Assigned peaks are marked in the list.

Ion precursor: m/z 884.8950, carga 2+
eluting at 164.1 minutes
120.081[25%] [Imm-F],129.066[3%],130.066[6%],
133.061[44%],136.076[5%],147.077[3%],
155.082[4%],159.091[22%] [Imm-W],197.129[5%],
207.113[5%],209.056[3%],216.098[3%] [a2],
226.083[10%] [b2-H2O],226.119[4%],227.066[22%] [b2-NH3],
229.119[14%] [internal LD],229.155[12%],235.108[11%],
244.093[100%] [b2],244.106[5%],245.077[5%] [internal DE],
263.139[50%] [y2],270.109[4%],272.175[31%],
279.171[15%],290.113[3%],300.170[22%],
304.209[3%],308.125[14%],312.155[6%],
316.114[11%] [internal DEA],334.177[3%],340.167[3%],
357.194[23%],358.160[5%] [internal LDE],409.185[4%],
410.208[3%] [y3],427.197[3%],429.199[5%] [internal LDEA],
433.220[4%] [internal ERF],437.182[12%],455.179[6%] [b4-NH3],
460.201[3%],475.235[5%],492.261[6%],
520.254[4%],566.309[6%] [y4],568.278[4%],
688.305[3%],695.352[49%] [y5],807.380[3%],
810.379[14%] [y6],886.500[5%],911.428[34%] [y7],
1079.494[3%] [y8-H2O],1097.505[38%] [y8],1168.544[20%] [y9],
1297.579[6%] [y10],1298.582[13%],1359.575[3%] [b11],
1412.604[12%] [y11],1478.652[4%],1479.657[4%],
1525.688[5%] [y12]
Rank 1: DQLDEAWTDERFPF, probability 0.99
Modified residues: none
Chemical formula: C80H109N19O27
Precursor error: +0.8 ppm
Intensity explained: 60%
Species: Homo sapiens
Neutral mass: 1767.775 Da

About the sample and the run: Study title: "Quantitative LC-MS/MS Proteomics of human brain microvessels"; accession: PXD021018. This one is from Homo sapiens. Recorded for this sample: material: brain microvessels; extract: tryptic peptides (FASP). Digestion protease: trypsin. These are HCD spectra acquired on Q Exactive HF.